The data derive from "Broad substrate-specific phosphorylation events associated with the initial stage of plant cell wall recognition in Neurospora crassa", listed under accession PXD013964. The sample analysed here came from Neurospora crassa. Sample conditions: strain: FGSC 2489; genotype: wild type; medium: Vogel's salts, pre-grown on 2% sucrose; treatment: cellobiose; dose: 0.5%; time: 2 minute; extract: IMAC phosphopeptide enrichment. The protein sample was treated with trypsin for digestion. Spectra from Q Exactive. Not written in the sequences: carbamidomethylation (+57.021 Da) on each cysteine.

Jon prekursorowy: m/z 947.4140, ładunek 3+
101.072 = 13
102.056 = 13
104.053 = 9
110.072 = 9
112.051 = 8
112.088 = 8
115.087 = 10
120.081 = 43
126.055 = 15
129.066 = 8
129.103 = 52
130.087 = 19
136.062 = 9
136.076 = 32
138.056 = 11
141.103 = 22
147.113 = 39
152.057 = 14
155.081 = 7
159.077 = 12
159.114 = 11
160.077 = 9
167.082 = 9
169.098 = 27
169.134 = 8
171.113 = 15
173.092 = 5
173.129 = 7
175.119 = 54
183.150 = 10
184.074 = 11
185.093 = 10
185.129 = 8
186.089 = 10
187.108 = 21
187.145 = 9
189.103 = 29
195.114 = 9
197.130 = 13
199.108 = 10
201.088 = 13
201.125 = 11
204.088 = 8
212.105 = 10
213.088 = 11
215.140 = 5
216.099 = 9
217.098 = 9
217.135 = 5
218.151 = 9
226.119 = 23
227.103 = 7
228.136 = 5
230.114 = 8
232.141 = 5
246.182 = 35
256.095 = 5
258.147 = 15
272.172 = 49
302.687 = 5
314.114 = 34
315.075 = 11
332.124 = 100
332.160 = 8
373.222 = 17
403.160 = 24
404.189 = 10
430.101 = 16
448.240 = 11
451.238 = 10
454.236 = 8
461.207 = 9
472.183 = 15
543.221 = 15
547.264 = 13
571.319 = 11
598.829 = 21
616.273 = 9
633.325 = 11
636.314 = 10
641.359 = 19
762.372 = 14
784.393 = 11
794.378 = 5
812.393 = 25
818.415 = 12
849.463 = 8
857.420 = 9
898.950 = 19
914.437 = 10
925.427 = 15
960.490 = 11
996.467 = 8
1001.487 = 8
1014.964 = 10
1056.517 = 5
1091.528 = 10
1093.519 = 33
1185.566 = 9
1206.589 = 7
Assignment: S(ph)FDASAANVRPFSESTPAYENASDVK 98%
PTMs: phosphorylation on S1; Molecular formula: C119H179N32O47P; Theoretical neutral mass: 2839.2338 Da; Mass error: -4.8 ppm; Share of listed intensity explained: 37%; Backbone bonds with an ion: 11 of 25; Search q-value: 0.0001; Species: Neurospora crassa
Identified fragments:
b3-H3PO4: 332.12
y1-H2O: 129.10
Imm-F: 120.08
y1: 147.11
y2: 246.18
y10: 1093.52
Imm-Y: 136.08
b4-H3PO4: 403.16
y1-NH3: 130.09
b3: 430.10
y8: 925.43
y7: 762.37
y10++: 547.26
Imm-E: 102.06
b2: 315.08
y6: 633.33
y4: 448.24
int ASA-H2O: 212.11
y20++: 1091.53
int PFSE: 461.21
b2-H3PO4: 217.10
int PFS: 332.16
y9: 996.47
b10-H3PO4: 1001.49
Imm-R-NH3: 112.09
int ASA: 230.11